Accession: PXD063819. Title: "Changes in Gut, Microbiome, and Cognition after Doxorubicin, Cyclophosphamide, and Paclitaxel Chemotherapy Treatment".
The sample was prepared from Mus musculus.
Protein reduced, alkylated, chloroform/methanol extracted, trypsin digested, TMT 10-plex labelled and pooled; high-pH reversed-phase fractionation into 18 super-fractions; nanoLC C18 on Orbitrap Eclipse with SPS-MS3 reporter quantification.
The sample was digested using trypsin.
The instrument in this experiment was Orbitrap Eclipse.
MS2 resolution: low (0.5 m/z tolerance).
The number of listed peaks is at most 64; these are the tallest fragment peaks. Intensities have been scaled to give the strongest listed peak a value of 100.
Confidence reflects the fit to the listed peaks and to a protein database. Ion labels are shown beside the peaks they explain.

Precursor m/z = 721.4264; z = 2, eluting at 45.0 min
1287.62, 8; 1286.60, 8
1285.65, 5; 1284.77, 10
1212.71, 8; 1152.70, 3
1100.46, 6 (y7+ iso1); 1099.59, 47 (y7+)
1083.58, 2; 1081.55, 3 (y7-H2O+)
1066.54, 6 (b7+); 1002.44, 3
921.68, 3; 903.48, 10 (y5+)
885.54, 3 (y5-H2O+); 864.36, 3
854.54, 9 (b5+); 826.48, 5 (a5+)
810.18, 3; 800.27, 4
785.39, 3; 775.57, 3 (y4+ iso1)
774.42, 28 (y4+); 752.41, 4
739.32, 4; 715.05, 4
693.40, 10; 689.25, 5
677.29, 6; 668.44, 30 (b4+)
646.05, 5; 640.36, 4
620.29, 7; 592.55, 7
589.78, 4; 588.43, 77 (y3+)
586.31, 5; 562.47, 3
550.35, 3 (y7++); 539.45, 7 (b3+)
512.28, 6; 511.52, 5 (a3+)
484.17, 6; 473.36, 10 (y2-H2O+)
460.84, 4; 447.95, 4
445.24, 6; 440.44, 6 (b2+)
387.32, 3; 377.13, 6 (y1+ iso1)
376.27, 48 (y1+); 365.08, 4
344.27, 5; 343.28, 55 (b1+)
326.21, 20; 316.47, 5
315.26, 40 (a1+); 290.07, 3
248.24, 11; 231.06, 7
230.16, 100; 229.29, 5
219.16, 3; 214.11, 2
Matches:
* (tmt)-LPVEWPDK(tmt) [0.99]
Modifications: a TMT 6/10/11-plex tag on the N-terminus and a TMT 6/10/11-plex tag on K8 | Chemical formula: C63[13C]8H110N12[15N]2O17 | Theoretical neutral mass: 1440.8382 Da | Precursor error: +0.0 ppm | Matched intensity: 56% | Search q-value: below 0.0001 | Protein match: Prostaglandin reductase 1 (Ptgr1, Q91YR9) | Residues: 105-112 | Organism: Mus musculus | Neutral mass: 1440.838 Da | Residues the ladder does not order: P6-D7